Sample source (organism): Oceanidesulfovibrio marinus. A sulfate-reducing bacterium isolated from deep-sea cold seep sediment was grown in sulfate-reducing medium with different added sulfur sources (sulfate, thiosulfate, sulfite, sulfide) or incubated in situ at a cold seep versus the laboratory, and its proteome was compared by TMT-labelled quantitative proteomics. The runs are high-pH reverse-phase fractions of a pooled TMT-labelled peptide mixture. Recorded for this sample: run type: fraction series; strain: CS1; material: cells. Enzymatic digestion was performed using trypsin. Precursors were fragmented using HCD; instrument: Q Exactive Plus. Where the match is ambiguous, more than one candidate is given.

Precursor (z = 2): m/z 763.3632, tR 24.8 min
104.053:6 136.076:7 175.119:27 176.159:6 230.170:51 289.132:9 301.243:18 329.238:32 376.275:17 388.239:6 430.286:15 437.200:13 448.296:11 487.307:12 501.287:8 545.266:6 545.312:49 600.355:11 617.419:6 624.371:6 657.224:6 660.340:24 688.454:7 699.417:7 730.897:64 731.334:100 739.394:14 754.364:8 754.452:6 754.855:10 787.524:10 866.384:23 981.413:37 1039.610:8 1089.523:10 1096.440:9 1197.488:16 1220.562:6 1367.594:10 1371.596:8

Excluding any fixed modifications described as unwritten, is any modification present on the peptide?
Yep: a TMT 6/10/11-plex tag on the N-terminus and deamidation on N3.

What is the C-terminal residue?
Arginine, written R.

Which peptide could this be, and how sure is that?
{"(+229.16)-VTN(+0.98)DVSNEMMR": 0.99}

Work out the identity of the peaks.
175.119 y1; 437.200 y3; 866.384 y7; 981.413 y8; 1096.440 y9; 1197.488 y10; 329.238 b1; 430.286 b2; 545.312 b3; 660.340 b4; 1089.523 b8; 1220.562 b9; 289.132 y2-NH3; 301.243 a1; 754.364 parent-H2O++; 754.855 parent-NH3++; 104.053 imm. M; 230.170 cleaved tag

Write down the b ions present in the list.
b1, b2, b3, b4, b8 and b9.

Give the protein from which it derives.
DNA-directed RNA polymerase subunit beta' (rpoC, A0A6P1ZI03), residues 682 to 692.

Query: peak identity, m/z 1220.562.
m/z 1220.562 is due to b9, that is, the first 9 residues (VTNDVSNEM), charge 1+.